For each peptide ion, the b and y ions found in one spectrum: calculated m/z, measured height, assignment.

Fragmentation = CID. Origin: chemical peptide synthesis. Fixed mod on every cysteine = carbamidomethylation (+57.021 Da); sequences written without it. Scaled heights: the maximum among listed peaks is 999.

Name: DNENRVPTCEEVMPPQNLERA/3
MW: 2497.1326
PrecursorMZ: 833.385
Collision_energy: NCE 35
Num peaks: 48
246.156 6 y2+
315.136 18 b5++
359.120 10 b3+
365.696 6 y6++
375.199 15 y3+
413.196 18 b7++
414.222 30 y7++
462.749 304 y8++
463.720 76 b8++
473.163 8 b4+
488.283 36 y4+
528.269 65 y9++
577.803 21 y10++
602.326 42 y5+
608.257 16 b10++
629.264 27 b5+
642.324 19 y11++
672.778 130 b11++
722.312 281 b12++
728.332 148 b6+
730.384 84 y6+
787.832 999 b13++
825.385 84 b7+
827.437 21 y7+
836.359 7 b14++
837.385 6 y14++
884.885 19 b15++
885.911 133 y15++
924.490 741 y8+
926.433 64 b8+
935.445 42 y16++
948.914 56 b16++
1013.496 29 y17++
1055.530 134 y9+
1062.478 71 b18++
1070.517 54 y18++
1086.463 24 b9+
1126.999 39 b19++
1135.039 17 y19++
1154.599 29 y10+
1192.060 12 y20++
1215.506 11 b10+
1283.641 12 y11+
1344.548 15 b11+
1412.684 2 y12+
1443.617 34 b12+
1574.657 94 b13+
1673.762 1 y14+

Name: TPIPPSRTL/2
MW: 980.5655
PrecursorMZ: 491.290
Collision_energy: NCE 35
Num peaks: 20
199.108 60 b2+
233.150 4 y2+
287.171 16 y5++
312.192 400 b3+
335.698 475 y6++
375.219 5 b7++
389.251 5 y3+
392.240 229 y7++
409.245 24 b4+
425.743 24 b8++
440.766 25 y8++
476.283 8 y4+
506.297 2 b5+
573.336 162 y5+
593.329 2 b6+
670.388 999 y6+
749.430 3 b7+
783.472 66 y7+
850.478 5 b8+
880.525 1 y8+

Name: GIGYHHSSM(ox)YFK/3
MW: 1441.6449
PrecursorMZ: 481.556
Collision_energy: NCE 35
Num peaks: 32
147.113 2 y1+
171.113 19 b2+
228.134 3 b3+
229.126 1 y3++
264.632 1 b5++
294.181 1 y2+
333.161 4 b6++
346.160 2 y5++
376.677 3 b7++
389.676 6 y6++
391.198 3 b4+
420.193 3 b8++
457.245 4 y3+
458.205 10 y7++
493.711 1 b9++
526.735 36 y8++
528.257 3 b5+
575.243 6 b10++
604.280 5 y4+
608.266 28 y9++
636.777 999 y10++
648.777 13 b11++
665.315 3 b6+
691.312 5 y5+
693.319 2 y11++
752.347 1 b7+
778.344 9 y6+
839.379 1 b8+
915.403 9 y7+
986.415 1 b9+
1052.462 1 y8+
1149.478 1 b10+

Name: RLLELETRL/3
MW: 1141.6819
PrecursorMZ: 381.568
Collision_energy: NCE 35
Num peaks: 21
132.102 72 y1+
192.142 11 b3++
195.129 9 y3++
256.663 151 b4++
259.650 110 y4++
270.192 65 b2+
288.203 30 y2+
313.205 262 b5++
316.192 401 y5++
383.277 52 b3+
389.251 531 y3+
428.250 48 b7++
437.256 11 y7++
506.301 163 b8++
512.319 999 b4+
518.293 637 y4+
625.403 218 b5+
631.377 167 y5+
754.446 9 b6+
760.420 4 y6+
873.504 1 y7+

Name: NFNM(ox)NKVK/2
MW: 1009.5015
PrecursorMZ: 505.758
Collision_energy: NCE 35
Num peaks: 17
147.113 64 y1+
246.181 332 y2+
262.119 256 b2+
318.181 7 y5++
374.276 102 y3+
375.202 201 y6++
376.162 96 b3+
383.171 26 b6++
448.737 749 y7++
488.319 738 y4+
523.197 47 b4+
635.354 174 y5+
637.240 46 b5+
749.397 999 y6+
765.335 111 b6+
864.403 411 b7+
896.466 25 y7+

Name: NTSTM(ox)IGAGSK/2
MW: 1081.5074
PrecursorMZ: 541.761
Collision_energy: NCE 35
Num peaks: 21
216.098 333 b2+
234.145 22 y2+
291.166 94 y3+
303.130 21 b3+
340.176 3 y7++
362.203 57 y4+
390.700 11 y8++
404.178 14 b4+
419.225 226 y5+
434.216 63 y9++
484.740 115 y10++
551.213 20 b5+
664.297 90 b6+
679.344 130 y7+
721.319 22 b7+
780.392 300 y8+
792.356 42 b8+
849.377 67 b9+
867.424 999 y9+
936.409 41 b10+
968.472 6 y10+